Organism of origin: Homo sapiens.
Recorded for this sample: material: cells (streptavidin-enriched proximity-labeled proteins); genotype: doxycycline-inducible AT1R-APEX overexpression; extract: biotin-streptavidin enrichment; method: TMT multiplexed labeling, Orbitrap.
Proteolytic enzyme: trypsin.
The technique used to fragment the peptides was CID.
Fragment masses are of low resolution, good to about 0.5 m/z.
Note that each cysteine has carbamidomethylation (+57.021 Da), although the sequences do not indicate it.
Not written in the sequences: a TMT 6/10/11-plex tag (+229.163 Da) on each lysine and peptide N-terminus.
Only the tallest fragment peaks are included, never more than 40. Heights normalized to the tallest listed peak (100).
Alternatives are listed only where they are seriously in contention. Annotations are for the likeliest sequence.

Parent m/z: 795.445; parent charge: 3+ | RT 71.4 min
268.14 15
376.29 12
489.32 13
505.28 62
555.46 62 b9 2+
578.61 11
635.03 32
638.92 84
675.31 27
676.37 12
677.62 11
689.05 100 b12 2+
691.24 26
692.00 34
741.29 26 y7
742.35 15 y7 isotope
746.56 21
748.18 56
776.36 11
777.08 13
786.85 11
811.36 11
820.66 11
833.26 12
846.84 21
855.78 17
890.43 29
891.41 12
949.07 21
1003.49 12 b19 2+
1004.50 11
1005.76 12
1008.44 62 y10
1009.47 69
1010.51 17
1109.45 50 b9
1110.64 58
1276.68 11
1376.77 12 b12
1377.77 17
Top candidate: SPSPTDPVVPAVPIGPPPAGFR (60%)
Measured neutral mass: 2383.313 Da